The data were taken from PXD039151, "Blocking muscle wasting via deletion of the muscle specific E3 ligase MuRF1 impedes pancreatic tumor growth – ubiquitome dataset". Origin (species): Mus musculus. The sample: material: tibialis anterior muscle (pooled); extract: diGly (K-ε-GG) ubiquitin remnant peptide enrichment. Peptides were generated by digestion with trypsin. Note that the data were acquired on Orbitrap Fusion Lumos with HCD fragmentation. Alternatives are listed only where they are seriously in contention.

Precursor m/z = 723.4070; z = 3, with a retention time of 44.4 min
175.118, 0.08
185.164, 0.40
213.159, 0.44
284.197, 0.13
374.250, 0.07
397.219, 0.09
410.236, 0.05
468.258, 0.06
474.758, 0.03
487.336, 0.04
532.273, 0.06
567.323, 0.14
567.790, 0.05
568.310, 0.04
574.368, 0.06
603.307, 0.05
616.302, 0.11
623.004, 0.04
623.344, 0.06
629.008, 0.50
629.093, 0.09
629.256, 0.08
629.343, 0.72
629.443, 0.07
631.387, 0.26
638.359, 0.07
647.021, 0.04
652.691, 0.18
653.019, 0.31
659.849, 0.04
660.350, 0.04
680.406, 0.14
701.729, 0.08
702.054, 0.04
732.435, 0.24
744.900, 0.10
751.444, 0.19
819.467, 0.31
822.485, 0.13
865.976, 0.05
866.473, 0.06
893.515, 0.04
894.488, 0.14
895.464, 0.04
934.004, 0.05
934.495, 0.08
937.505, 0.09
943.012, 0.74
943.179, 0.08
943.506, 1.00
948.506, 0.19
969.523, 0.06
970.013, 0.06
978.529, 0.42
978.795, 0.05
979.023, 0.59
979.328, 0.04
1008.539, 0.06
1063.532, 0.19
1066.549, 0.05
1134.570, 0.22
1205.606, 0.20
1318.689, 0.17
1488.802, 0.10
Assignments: 175.118 y1, 185.164 a2, 213.159 b2, 284.197 b3, 374.250 y3, 397.219 int(PGK(+114.04)), 410.236 y8^2, 468.258 int(APGK(+114.04)), 474.758 y9^2, 487.336 y4, 532.273 y10^2, 567.323 int(PGK(+114.04)GI), 567.790 y11^2, 574.368 y5, 603.307 y12^2, 629.008 y18^3, 629.343 y18^3 M+1, 631.387 y6, 652.691 y19^3, 653.019 y19^3 M+1, 659.849 y13^2, 660.350 y13^2 M+1, 680.406 b6, 732.435 y7, 744.900 y15^2, 819.467 y8, 865.976 y16^2, 866.473 y16^2 M+1, 894.488 y17^2, 934.004 y18-18^2, 934.495 y18-17^2, 943.012 y18^2, 943.506 y18^2 M+1, 948.506 y9, 969.523 y19-18^2, 970.013 y19-17^2, 978.529 y19^2, 979.023 y19^2 M+1, 1063.532 y10, 1134.570 y11, 1205.606 y12, 1318.689 y13, 1488.802 y15
Shortlist:
- IVAPGK(+114.04)GILAADESTGSIAKR (0.99)
Mods: a diglycine remnant of ubiquitin on K6
Elemental formula: C93H162N28O31
Calculated monoisotopic mass: 2167.1961 Da
Mass error: +1.4 ppm
Bonds covered: 17 of 20
Residues the ladder does not order: I1-V2, G7-I8, A19-K20